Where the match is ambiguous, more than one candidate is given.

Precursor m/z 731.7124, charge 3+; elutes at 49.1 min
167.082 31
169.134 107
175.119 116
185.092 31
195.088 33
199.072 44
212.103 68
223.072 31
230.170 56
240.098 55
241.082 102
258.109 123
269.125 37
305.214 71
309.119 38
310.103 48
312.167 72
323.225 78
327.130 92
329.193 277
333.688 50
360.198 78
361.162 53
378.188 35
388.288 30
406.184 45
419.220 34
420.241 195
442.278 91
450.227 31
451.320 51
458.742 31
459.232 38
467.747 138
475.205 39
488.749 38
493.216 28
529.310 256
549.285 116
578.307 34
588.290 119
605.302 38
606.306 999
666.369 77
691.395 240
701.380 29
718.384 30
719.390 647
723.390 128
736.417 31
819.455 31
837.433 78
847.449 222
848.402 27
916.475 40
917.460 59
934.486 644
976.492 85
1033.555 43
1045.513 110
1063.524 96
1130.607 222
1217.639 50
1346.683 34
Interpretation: [TMTpro]-DEGIQESPVPNGHSLPGR
Reliability: confident, 99%
Modified residues: a TMTpro tag on the N-terminus; Intensity explained: 85%; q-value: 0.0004; Protein: Paired box protein Pax-5 (Pax5, Q02650); Position in protein: 200-217; Protein's organism: Mus musculus
Annotation:
| m/z | ion |
|---|---|
| 175.119 | y(1) +R |
| 329.193 | y(3) +PG |
| 442.278 | y(4) +L |
| 529.310 | y(5) +S |
| 666.369 | y(6) +H |
| 333.688 | y(6)^2 |
| 723.390 | y(7) +G |
| 837.433 | y(8) +N |
| 419.220 | y(8)^2 |
| 934.486 | y(9) +P |
| 467.747 | y(9)^2 |
| 1033.555 | y(10) +V |
| 1130.607 | y(11) +P |
| 1217.639 | y(12) +S |
| 1346.683 | y(13) +E |
| 420.241 | b(1) +[TMTpro]-D |
| 549.285 | b(2) +E |
| 606.306 | b(3) +G |
| 719.390 | b(4) +I |
| 847.449 | b(5) +Q |
| 976.492 | b(6) +E |
| 1063.524 | b(7) +S |
| 312.167 | y(3)-NH3 |
| 916.475 | y(9)-H2O |
| 917.460 | y(9)-NH3 |
| 458.742 | y(9)-H2O^2 |
| 459.232 | y(9)-NH3^2 |
| 588.290 | b(3)-H2O |
| 701.380 | b(4)-H2O |
| 1045.513 | b(7)-H2O |
| 578.307 | a(3) |
| 691.395 | a(4) |
| 819.455 | a(5) |
| 167.082 | int SP-H2O |
| 185.092 | int SP |
| 195.088 | int GH |
| 212.103 | int PN |
| 240.098 | int QE-H2O |
| 258.109 | int QE |
| 269.125 | int PNG |
| 406.184 | int PNGH |
| 493.216 | int PNGHS |
| 305.214 | intact tag |

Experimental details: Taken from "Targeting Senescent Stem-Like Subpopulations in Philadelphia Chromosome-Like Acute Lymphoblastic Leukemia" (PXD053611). Sample: Mus musculus. The sample: run type: fraction series; material: leukemia cells from xenograft; health: CRLF2-rearranged Ph-like B-cell acute lymphoblastic leukemia; treatment: ruxolitinib in vivo; extract: TiO2 phosphopeptide enrichment; mixed channels: ruxolitinib 0, 3, 7, 28, 56 days in two xenograft models; fraction: 19. The digest was prepared with trypsin. Acquisition details: instrument Q Exactive HF, fragmentation HCD.